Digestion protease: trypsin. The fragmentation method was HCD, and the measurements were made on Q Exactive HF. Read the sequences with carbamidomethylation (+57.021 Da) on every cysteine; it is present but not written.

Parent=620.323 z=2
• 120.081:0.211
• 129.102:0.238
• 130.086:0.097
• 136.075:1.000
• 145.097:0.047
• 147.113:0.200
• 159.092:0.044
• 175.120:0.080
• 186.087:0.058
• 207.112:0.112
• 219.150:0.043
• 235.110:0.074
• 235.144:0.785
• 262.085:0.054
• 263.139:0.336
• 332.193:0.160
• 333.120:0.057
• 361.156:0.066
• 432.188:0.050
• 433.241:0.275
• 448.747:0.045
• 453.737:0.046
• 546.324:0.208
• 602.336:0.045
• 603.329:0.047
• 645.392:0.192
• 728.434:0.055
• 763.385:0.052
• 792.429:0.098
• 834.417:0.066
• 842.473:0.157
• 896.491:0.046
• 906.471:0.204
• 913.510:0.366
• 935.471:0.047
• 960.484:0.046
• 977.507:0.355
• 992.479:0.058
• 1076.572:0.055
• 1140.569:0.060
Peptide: VYANM(+15.99)VLTGQK
ID confidence: almost certain, 99%
Alternative assignments: none
Modified residues: oxidation on M5; Molecular formula: C54H90N14O17S; Monoisotopic mass: 1238.6329 Da; Bond coverage: 9 of 10; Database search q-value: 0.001; Observed mass: 1238.631 Da; Residues the ladder does not order: G9-Q10
Interpreted peaks: y1-H2O = 129.102; y1-NH3 = 130.086; immonium Y = 136.075; y1 = 147.113; int(AN) = 186.087; a2 = 235.144; int(NM(+15.99)) = 262.085; b2 = 263.139; y3 = 332.193; int(ANM(+15.99)) = 333.120; int(NM(+15.99)V) = 361.156; int(ANM(+15.99)V) = 432.188; y4 = 433.241; y8++ = 453.737; y5 = 546.324; y6 = 645.392; y7-CH4SO = 728.434; y7 = 792.429; y8-CH4SO = 842.473; y8 = 906.471; y9-CH4SO = 913.510; y9-NH3 = 960.484; y9 = 977.507; y10-CH4SO = 1076.572; y10 = 1140.569